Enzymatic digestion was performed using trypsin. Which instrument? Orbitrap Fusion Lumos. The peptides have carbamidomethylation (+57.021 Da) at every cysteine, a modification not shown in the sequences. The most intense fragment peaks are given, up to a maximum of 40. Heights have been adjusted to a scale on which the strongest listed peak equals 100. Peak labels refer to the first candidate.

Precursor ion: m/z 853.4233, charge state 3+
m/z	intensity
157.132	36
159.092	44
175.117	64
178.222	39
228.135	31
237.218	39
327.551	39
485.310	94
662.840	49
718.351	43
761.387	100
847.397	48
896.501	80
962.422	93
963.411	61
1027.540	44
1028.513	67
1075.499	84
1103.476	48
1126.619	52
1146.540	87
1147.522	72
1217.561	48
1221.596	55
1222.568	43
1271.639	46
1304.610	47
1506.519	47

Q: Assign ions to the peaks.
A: [(175.117, "y1"), (718.351, "y5"), (847.397, "y6"), (962.422, "y7"), (1075.499, "y8"), (1146.540, "y9"), (1217.561, "y10"), (1304.610, "y11"), (896.501, "b8"), (1027.540, "b9"), (1126.619, "b10"), (662.840, "b12-NH3^2+"), (228.135, "internal-VQ")]

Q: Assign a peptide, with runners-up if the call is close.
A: LIFSHAVQMVQSAALDEMFQHR
P(correct): 0.99